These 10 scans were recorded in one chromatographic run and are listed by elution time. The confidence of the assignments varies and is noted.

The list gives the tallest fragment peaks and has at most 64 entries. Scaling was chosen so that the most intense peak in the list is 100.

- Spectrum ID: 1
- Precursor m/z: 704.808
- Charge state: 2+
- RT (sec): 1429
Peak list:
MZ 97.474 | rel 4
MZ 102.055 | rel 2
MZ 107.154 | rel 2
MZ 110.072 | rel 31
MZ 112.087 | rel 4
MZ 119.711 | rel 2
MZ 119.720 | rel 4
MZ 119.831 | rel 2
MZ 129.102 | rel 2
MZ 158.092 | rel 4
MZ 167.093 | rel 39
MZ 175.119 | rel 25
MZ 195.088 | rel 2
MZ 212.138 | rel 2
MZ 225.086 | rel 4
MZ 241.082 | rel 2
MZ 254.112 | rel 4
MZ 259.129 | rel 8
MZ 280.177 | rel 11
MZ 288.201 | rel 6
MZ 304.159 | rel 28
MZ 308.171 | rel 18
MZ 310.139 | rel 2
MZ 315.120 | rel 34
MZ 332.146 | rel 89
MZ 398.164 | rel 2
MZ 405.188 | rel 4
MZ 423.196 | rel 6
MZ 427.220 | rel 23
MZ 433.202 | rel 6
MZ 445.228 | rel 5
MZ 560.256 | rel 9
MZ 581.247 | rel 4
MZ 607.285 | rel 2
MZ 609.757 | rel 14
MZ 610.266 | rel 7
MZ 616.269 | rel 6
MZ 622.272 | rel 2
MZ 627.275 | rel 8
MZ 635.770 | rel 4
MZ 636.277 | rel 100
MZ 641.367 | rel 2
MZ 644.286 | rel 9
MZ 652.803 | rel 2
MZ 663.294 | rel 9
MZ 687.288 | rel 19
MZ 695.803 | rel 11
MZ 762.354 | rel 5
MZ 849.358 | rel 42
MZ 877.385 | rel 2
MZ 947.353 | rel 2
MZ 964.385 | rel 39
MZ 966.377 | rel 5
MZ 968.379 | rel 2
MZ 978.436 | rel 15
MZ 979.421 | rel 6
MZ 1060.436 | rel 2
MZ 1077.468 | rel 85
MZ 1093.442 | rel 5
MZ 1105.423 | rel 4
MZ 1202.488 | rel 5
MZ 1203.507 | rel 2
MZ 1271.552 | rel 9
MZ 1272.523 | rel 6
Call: HH[+57.0215]LDGETEEER (confidence 70%)
Precursor neutral mass: 1407.601 Da
Identified fragments: y1 (175.119); y2 (304.159); y3 (433.202); y5 (663.294); y7 (849.358); y8 (964.385); y9 (1077.468); y10 (1271.552); y10(2+) (636.277); b2 (332.146); b3 (445.228); b4 (560.256); y1-NH3 (158.092); y8-NH3 (947.353); y9-NH3 (1060.436); y10-H2O(2+) (627.275); b3-H2O (427.220); precursor-H2O(2+) (695.803); internal H[+57.0215]L-CO (280.177); internal H[+57.0215]L (308.171); internal H[+57.0215]LD (423.196); E immonium (102.055); H immonium (110.072); R-NH3 immonium (112.087)

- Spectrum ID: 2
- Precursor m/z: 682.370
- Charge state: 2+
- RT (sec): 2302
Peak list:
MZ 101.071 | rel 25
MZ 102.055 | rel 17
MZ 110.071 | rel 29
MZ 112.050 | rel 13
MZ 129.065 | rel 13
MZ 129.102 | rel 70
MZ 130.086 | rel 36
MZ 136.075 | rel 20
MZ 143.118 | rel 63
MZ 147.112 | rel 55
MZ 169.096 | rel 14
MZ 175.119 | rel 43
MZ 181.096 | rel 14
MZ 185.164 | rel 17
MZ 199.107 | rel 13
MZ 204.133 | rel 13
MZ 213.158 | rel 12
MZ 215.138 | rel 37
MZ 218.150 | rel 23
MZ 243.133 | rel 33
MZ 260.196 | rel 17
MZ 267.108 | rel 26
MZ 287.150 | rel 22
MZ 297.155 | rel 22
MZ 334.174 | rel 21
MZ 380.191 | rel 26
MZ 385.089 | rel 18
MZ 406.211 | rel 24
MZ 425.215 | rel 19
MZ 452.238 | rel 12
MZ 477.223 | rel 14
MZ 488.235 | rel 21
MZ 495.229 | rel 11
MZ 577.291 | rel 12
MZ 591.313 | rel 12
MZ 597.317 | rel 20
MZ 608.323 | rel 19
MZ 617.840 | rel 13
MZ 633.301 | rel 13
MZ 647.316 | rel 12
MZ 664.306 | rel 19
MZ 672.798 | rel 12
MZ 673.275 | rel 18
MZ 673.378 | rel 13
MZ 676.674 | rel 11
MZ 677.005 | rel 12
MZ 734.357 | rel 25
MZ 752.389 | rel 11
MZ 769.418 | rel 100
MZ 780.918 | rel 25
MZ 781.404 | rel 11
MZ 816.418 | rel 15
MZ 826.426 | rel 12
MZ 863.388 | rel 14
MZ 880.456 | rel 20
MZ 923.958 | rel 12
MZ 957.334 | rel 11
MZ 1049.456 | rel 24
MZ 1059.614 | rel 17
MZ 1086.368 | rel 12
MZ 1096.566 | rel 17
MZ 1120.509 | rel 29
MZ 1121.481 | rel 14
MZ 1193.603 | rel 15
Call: [+57.0215]-LPAQQPGPQTAAK (confidence 40%)
Precursor neutral mass: 1362.725 Da
Identified fragments: y1 (147.112); y2 (218.150); y8 (769.418); y11 (1096.566); y12(2+) (597.317); y1-H2O (129.102); y1-NH3 (130.086); y8-NH3 (752.389); y9-NH3 (880.456); a1 (143.118); internal PAQ (297.155); internal QPGP (380.191); internal PAQQ (425.215); Q immonium (101.071)

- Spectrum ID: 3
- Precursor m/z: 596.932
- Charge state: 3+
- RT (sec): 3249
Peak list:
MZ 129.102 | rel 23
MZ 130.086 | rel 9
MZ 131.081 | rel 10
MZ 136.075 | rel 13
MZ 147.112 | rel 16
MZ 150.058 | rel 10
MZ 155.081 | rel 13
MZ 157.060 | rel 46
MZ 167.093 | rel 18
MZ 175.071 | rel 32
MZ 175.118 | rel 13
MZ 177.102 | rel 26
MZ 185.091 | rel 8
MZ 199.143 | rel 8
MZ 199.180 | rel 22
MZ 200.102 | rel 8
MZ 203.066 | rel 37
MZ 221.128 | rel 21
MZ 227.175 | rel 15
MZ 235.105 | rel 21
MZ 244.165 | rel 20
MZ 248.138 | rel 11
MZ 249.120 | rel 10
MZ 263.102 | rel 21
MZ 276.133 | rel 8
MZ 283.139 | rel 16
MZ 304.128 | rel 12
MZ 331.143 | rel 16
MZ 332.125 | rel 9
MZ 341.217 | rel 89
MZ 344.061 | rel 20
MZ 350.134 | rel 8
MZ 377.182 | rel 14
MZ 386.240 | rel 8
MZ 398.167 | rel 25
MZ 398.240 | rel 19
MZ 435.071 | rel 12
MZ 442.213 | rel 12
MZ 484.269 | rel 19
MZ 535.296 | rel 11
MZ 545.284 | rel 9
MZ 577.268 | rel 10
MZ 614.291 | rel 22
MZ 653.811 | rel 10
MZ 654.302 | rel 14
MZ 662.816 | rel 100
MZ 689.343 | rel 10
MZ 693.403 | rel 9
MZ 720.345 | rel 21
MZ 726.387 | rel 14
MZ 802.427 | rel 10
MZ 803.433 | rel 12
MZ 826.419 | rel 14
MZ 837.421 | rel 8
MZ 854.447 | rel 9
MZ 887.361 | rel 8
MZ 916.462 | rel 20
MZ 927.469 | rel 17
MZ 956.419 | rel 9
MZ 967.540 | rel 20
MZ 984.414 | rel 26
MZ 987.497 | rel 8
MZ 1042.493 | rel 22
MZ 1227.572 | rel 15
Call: SDFDPGQDTYQH[+57.0215]PPK (confidence 75%)
Precursor neutral mass: 1787.774 Da
Identified fragments: y1 (147.112); y2 (244.165); y3 (341.217); y4 (535.296); y6 (826.419); y7 (927.469); y8 (1042.493); y10 (1227.572); y10(2+) (614.291); y11(2+) (662.816); b2 (203.066); b3 (350.134); y1-H2O (129.102); y1-NH3 (130.086); y9-NH3(2+) (577.268); y11-H2O(2+) (653.811); y11-NH3(2+) (654.302); b3-H2O (332.125); a2 (175.071); internal PG (155.081); internal DF-CO (235.105); internal DF (263.102); internal PGQ (283.139); internal DPGQ (398.167); Y immonium (136.075)

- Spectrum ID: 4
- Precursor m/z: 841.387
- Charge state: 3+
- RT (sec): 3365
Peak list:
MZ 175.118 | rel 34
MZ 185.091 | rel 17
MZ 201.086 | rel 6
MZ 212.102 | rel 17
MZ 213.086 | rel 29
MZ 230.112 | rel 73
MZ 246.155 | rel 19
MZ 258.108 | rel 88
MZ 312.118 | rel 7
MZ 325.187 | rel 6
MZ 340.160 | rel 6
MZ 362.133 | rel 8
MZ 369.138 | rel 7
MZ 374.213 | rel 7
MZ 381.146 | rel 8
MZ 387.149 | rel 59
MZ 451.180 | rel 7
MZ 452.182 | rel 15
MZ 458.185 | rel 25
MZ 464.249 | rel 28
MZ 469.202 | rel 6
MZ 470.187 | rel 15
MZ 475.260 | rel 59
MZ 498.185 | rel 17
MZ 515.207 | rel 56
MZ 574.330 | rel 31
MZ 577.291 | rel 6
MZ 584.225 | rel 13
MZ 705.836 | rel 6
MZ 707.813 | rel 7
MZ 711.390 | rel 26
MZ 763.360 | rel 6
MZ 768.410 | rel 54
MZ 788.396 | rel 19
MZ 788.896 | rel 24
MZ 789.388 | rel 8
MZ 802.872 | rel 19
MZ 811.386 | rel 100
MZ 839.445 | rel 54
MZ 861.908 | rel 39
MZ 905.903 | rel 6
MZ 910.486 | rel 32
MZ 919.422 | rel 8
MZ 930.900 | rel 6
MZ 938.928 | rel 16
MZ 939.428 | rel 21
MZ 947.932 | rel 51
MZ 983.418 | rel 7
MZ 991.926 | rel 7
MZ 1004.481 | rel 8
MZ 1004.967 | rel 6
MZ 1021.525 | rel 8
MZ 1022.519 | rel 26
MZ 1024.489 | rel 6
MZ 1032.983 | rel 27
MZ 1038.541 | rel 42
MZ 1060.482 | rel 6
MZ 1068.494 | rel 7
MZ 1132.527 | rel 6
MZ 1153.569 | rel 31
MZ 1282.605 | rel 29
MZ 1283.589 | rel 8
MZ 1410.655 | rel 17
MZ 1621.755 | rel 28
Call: [+57.0215]-AEEAGIGDTPNQEDQAAGHVTQAR (confidence 70%)
Precursor neutral mass: 2521.139 Da
Identified fragments: y1 (175.118); y2 (246.155); y3 (374.213); y4 (475.260); y5 (574.330); y6 (711.390); y7 (768.410); y8 (839.445); y9 (910.486); y10 (1038.541); y11 (1153.569); y11(2+) (577.291); y12 (1282.605); y13 (1410.655); y13(2+) (705.836); y15 (1621.755); y15(2+) (811.386); y16(2+) (861.908); y17(2+) (919.422); y18(2+) (947.932); y19(2+) (1004.481); y20(2+) (1032.983); y21(2+) (1068.494); b2 (258.108); b3 (387.149); b4 (458.185); b5 (515.207); y10-NH3 (1021.525); y15-NH3(2+) (802.872); y18-H2O(2+) (938.928); y18-NH3(2+) (939.428); b3-H2O (369.138); a2 (230.112); internal EA (201.086); internal PN (212.102); internal PNQ (340.160); internal PNQE (469.202); internal PNQED (584.225)

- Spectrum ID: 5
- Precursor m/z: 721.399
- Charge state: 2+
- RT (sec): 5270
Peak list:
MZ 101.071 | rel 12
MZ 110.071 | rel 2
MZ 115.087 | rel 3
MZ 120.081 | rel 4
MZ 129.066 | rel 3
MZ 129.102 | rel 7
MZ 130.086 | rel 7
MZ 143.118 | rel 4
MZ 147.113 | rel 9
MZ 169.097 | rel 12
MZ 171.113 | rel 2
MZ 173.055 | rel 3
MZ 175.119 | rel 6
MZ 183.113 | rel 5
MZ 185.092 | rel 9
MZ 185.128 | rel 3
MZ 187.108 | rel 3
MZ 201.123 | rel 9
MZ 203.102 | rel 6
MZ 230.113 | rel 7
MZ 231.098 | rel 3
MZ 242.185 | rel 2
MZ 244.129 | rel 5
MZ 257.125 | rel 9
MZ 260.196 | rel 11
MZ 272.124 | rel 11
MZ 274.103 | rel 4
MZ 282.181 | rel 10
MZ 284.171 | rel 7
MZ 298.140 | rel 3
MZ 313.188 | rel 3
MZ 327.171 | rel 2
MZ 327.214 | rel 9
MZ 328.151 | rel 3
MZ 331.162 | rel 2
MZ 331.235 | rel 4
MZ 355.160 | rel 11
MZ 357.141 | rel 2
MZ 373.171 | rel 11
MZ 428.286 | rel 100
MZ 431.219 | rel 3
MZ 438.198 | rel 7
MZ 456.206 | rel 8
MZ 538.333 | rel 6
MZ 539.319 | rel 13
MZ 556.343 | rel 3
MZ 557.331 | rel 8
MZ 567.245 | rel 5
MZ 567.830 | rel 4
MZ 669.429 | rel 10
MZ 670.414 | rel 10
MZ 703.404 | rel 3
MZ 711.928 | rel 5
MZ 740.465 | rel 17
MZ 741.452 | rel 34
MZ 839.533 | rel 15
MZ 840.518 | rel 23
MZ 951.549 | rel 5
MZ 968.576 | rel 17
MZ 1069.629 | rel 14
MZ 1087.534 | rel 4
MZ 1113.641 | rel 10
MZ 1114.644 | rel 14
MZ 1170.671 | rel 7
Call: GDVTTQ[+0.9840]VALQPALK (confidence 50%) or GDVTTQVALQ[+0.9840]PALK (confidence 30%)
Positional isomers that this scan does not fully resolve.
Precursor neutral mass: 1440.783 Da
Identified fragments, assuming the first: y1 (147.113); y2 (260.196); y3 (331.235); y4 (428.286); y5 (556.343); y6 (669.429); y7 (740.465); y8 (839.533); y9 (968.576); y10 (1069.629); y11 (1170.671); b2 (173.055); b3 (272.124); b4 (373.171); y1-H2O (129.102); y1-NH3 (130.086); y2-H2O (242.185); y5-NH3 (539.319); y9-NH3 (951.549); b4-H2O (355.160); b5-H2O (456.206); a3 (244.129); internal VA-CO (143.118); internal PA (169.097); internal VA (171.113); internal VT-H2O (183.113); internal TT-H2O (185.092); internal AL (185.128); internal VT (201.123); internal TT (203.102); internal TQ[+0.9840] (231.098); internal PAL (282.181); internal ALQ (313.188); Q immonium (101.071)

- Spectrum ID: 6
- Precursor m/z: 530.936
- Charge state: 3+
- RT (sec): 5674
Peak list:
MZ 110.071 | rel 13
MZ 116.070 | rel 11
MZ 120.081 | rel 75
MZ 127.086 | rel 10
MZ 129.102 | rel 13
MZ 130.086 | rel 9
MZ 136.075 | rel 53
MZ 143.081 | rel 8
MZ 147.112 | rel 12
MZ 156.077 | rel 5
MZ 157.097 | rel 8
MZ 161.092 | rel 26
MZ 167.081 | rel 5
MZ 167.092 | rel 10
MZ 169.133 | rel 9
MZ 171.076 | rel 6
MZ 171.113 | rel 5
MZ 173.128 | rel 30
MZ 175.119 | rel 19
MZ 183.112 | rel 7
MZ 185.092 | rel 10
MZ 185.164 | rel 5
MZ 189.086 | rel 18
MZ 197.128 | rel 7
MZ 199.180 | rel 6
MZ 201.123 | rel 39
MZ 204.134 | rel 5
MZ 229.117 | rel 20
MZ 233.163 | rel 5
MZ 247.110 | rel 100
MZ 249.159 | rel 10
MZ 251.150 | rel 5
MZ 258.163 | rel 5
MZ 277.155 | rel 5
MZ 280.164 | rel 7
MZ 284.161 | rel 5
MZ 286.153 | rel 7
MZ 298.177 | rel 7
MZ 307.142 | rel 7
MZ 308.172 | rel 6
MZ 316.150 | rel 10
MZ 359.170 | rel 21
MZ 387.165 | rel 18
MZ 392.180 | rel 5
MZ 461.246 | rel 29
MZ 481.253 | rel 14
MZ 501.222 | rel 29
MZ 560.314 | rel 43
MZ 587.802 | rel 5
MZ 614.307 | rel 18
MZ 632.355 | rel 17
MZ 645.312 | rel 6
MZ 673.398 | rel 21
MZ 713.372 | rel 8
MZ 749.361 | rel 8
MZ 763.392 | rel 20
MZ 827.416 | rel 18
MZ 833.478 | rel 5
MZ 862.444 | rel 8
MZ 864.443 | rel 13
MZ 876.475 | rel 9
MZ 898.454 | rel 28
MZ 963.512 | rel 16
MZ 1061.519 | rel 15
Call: TSLDLYANVIH[+57.0215]C[+57.0215]K (confidence 90%)
Chemical formula: C69H111N19O22S
Bonds covered: 11 of 12
Precursor neutral mass: 1589.786 Da
Identified fragments: y1 (147.112); y2 (307.142); y3 (501.222); y4 (614.307); y5 (713.372); y6 (827.416); y7 (898.454); y8 (1061.519); y9(2+) (587.802); y10(2+) (645.312); b2 (189.086); y1-H2O (129.102); y1-NH3 (130.086); b2-H2O (171.076); b3-H2O (284.161); a2 (161.092); internal SLD (316.150); internal DLY (392.180); H immonium (110.071); Y immonium (136.075)

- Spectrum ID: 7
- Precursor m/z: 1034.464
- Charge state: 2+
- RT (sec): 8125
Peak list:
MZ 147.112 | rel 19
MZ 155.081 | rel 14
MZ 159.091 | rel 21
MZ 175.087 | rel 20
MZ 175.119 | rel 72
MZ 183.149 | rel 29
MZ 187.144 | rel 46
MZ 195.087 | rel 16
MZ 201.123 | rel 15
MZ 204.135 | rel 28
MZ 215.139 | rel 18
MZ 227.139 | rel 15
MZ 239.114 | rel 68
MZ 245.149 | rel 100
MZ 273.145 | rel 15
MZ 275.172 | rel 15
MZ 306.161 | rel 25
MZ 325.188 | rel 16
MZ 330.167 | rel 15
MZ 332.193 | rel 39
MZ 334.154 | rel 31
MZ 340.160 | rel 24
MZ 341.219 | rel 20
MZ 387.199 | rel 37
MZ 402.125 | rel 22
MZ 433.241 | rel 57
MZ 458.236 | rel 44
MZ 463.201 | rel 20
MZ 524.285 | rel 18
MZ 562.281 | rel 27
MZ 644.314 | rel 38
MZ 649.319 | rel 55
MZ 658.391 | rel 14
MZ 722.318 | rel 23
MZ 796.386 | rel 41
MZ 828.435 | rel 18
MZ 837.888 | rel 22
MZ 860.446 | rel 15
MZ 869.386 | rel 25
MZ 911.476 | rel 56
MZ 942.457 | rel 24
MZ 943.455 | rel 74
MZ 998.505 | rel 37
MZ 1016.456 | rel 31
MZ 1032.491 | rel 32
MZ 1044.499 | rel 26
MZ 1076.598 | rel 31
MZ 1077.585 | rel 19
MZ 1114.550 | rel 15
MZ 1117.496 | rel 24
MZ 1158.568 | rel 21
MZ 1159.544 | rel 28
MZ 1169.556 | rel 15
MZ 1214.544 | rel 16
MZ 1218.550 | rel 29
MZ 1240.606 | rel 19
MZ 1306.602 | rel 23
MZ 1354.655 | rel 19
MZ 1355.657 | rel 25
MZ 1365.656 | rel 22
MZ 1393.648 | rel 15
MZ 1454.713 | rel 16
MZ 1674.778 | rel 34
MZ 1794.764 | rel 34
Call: TIGGGDDFFNTFFSETGAGK (confidence 75%)
Precursor neutral mass: 2066.913 Da
Identified fragments: y1 (147.112); y2 (204.135); y3 (275.172); y4 (332.193); y5 (433.241); y6 (562.281); y7 (649.319); y8 (796.386); y9 (943.455); y10 (1044.499); b2 (215.139); a2 (187.144)

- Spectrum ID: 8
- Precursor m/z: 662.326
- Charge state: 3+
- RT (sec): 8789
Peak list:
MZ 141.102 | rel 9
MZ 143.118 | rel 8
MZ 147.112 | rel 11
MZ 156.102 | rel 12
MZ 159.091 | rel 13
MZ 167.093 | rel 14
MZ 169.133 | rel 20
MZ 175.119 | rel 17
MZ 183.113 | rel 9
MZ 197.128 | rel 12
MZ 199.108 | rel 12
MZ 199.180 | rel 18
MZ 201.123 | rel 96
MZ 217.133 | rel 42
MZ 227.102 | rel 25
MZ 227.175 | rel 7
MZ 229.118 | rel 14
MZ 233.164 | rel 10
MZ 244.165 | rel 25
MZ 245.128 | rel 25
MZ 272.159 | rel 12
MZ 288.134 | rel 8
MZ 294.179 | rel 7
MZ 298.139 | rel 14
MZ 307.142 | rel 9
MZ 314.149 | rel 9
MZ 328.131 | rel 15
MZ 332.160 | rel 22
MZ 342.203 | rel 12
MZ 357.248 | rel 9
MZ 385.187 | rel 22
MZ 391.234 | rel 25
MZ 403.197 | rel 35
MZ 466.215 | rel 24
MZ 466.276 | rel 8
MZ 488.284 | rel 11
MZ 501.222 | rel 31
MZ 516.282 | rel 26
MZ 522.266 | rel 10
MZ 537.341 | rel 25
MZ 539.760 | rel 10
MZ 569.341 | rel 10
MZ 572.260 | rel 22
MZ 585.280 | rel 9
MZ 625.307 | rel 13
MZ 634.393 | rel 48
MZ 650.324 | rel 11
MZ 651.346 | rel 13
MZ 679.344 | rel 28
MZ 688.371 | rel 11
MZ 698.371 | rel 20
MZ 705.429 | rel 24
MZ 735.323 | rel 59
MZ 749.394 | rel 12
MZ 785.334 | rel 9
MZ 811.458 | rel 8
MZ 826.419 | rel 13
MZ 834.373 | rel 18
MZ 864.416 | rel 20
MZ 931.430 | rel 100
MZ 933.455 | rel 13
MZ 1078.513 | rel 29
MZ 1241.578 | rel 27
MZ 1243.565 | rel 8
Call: DIPFSAIYFPVYAH[+57.0215]C[+57.0215]K (confidence 90%)
Chemical formula: C95H133N21O24S
Bonds covered: 8 of 15
Precursor neutral mass: 1983.956 Da
Identified fragments: y1 (147.112); y2 (307.142); y3 (501.222); y4 (572.260); y5 (735.323); y8 (1078.513); y8(2+) (539.760); y9 (1241.578); b2 (229.118); a2 (201.123); internal SAI (272.159); internal PFS-H2O (314.149); internal PFS (332.160); internal PFSA (403.197); internal PFSAI (516.282); internal PVYAH[+57.0215] (625.307); internal PFSAIY (679.344); internal PVYAH[+57.0215]C[+57.0215] (785.334)

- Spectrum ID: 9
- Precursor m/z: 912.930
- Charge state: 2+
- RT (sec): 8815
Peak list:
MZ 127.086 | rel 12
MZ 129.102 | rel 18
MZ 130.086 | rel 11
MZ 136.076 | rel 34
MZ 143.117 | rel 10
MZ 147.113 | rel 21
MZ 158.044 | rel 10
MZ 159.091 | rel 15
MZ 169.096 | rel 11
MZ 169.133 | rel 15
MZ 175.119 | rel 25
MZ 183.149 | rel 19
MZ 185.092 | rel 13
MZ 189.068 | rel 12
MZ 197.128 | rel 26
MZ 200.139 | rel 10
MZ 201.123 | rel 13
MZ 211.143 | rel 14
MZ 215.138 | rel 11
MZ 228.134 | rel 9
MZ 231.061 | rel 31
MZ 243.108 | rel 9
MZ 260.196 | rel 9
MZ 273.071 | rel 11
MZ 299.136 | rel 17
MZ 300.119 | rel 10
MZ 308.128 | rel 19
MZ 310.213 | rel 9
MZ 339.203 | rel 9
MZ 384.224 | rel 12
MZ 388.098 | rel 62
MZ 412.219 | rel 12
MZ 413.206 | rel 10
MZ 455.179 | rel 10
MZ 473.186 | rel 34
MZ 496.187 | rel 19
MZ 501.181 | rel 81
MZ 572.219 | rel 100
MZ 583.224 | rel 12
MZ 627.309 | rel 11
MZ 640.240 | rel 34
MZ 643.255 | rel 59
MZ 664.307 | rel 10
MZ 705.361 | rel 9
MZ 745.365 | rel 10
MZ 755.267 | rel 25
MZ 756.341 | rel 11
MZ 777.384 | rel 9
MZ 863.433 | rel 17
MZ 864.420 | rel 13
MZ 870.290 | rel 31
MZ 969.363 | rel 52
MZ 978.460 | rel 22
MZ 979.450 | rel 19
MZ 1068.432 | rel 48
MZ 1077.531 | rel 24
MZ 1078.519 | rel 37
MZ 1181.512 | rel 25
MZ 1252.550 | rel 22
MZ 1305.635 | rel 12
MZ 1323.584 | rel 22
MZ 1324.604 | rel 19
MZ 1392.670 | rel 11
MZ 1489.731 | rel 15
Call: MGFPSN[+0.9840]IVDSAAENMIK (confidence 70%) or MGFPSNIVDSAAEN[+0.9840]MIK (confidence 5%)
Positional isomers that this scan does not fully resolve.
Precursor neutral mass: 1823.845 Da
Identified fragments, assuming the first: y1 (147.113); y2 (260.196); y6 (705.361); y8 (863.433); y9 (978.460); y10 (1077.531); y12 (1305.635); y13 (1392.670); y14 (1489.731); y14(2+) (745.365); b2 (189.068); y1-H2O (129.102); y1-NH3 (130.086)

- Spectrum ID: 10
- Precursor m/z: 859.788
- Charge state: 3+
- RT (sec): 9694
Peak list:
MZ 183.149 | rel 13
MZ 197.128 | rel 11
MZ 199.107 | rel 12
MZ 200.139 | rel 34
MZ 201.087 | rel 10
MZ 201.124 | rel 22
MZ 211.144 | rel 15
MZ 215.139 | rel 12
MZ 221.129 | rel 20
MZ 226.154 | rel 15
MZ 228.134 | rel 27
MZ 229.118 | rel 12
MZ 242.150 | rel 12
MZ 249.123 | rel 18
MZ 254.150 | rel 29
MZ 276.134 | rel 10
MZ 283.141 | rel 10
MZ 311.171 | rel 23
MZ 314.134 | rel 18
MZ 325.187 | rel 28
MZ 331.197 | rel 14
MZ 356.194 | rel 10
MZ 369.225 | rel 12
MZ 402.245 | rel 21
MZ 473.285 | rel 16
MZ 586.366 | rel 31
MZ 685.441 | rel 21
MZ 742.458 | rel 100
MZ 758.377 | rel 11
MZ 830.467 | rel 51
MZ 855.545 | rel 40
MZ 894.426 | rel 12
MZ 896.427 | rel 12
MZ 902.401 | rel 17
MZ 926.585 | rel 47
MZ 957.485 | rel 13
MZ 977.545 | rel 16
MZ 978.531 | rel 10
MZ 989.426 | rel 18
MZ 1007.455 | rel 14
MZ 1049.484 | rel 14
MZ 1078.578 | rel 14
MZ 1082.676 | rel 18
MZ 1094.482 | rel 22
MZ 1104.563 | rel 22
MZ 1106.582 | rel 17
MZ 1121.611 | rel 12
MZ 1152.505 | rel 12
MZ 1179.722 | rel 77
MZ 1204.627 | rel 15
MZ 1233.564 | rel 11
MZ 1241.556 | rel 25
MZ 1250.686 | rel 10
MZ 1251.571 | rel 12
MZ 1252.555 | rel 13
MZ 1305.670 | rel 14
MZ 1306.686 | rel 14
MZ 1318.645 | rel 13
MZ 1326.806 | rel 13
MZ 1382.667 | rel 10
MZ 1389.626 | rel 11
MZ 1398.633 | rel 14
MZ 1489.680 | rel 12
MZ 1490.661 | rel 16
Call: TFTPGQGN[+0.9840]NAYVFPGVALGVIAGGIR (confidence 40%) or TFTPGQGNN[+0.9840]AYVFPGVALGVIAGGIR (confidence 35%) or TFTPGQ[+0.9840]GNNAYVFPGVALGVIAGGIR (confidence 20%)
Positional isomers that this scan does not fully resolve.
Precursor neutral mass: 2576.342 Da
Identified fragments, assuming the first: y4 (402.245); y5 (473.285); y6 (586.366); y7 (685.441); y8 (742.458); y9 (855.545); y10 (926.585); y12 (1082.676); y13 (1179.722); y14 (1326.806); y17(2+) (830.467); b2 (249.123); b10 (989.426); b11 (1152.505); b12 (1251.571); b13 (1398.633); b12-H2O (1233.564); a2 (221.129); internal TP (199.107); internal GVA (228.134); internal ALG (242.150); internal PGV (254.150); internal PGQ (283.141); internal PGVA (325.187)

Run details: Sample: Mus musculus. The proteins underwent trypsin digestion. Fragment spectra were generated by HCD and measured on Q Exactive Plus.